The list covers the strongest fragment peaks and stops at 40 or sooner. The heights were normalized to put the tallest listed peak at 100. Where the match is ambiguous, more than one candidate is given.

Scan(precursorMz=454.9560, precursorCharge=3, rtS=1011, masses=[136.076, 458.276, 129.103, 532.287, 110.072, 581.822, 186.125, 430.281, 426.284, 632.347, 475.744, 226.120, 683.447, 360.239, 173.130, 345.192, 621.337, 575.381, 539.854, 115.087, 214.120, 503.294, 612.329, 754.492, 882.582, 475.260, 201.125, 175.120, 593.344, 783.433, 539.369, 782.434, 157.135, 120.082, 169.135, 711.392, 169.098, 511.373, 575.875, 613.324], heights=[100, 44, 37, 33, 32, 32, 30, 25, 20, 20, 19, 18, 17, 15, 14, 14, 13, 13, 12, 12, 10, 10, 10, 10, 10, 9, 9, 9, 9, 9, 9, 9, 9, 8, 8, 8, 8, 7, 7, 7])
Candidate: NVAPVKAPVLQVK, 90%
Modified residues: none | Monoisotopic mass: 1361.8395 Da | Share of listed intensity explained: 20% | Order not fixed by the main ion series: N1-V2, P4-V5, P8-K13
Peak identities: 129.10: y1-H2O, 186.13: a2, 214.12: b2, 539.85: y10(2+), 575.38: y11(2+), 683.45: y6, 754.49: y7, 882.58: y8
Probable second peptide in the scan: RSTIYPQMVGHTIAVHDGRK/5 at m/z 454.05, with 345.19: b3, 360.24: y3, 458.28: b4, 612.33: y5, 621.34: b5, 711.39: y6, 782.43: y7

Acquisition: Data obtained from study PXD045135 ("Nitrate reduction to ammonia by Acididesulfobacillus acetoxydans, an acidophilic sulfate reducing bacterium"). The analysed material came from Acididesulfobacillus acetoxydans. Peptides were produced with trypsin as the protease. How were the spectra acquired? On Orbitrap Exploris 480, using HCD.